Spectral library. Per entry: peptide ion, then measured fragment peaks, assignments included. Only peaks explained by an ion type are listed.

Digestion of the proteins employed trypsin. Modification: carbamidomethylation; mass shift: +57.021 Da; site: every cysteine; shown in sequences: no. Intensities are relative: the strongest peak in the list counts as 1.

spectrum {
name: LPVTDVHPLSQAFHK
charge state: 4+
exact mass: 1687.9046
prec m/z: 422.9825
M/Z	Relative	label
927.509	1.000	y8
1379.720	0.942	y12
844.966	0.851	parent++
1575.825	0.806	y14
413.203	0.645	internal PVTD
502.271	0.579	y4
717.363	0.548	y6
526.287	0.523	b5
110.070	0.483	imm. H
431.238	0.430	y3
284.175	0.385	y2
649.330	0.357	internal PVTDVH
613.309	0.289	y5-NH3
582.325	0.245	y10++
211.143	0.227	b2
485.253	0.201	y4-NH3
1278.665	0.194	y11
}
Estimated confidence: near certain

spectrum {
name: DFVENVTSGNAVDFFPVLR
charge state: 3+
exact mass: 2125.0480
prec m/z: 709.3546
M/Z	Relative	label
893.489	1.000	y7
484.324	0.431	y4
778.460	0.372	y6
992.552	0.310	y8
631.395	0.275	y5
235.108	0.258	a2
704.321	0.213	b6
263.104	0.205	b2
1134.503	0.204	b11
362.171	0.111	b3
120.083	0.095	imm. F
605.260	0.079	b5
467.298	0.072	y4-NH3
1063.589	0.058	y9
687.303	0.057	b6-NH3
1321.685	0.051	y12
1422.730	0.047	y13
491.216	0.045	b4
805.372	0.044	b7
1234.648	0.043	y11
343.162	0.040	internal VEN
588.233	0.040	b5-NH3
1117.473	0.039	b11-NH3
1063.463	0.036	b10
931.405	0.034	b9-H2O
175.121	0.032	y1
788.356	0.032	b7-NH3
330.143	0.031	internal SGNA
288.198	0.027	y2
387.277	0.027	y3
}
Estimated confidence: near certain

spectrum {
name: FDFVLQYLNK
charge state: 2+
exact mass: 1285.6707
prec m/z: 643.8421
M/Z	Relative	label
778.437	1.000	y6
1024.578	0.424	y8
263.105	0.307	b2
410.171	0.286	b3
877.504	0.266	y7
665.366	0.262	y5
120.082	0.254	imm. F
537.307	0.212	y4
1139.609	0.204	y9
509.242	0.162	b4
235.106	0.092	a2
481.246	0.092	a4
648.330	0.085	y5-NH3
242.150	0.071	internal LQ
}
Estimated confidence: near certain

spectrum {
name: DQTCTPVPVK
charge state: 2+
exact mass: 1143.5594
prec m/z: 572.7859
M/Z	Relative	label
901.477	1.000	y8
343.234	0.620	y3
800.429	0.390	y7
244.092	0.343	b2
539.354	0.301	y5
640.408	0.195	y6
802.337	0.176	b7
784.331	0.128	b7-H2O
227.068	0.116	b2-NH3
345.139	0.102	b3
883.468	0.069	y8-H2O
588.213	0.059	b5-H2O
998.475	0.048	b9
147.113	0.046	y1
606.220	0.037	b5
327.126	0.037	b3-H2O
328.112	0.033	b3-NH3
622.398	0.033	y6-H2O
246.182	0.028	y2
}
Estimated confidence: near certain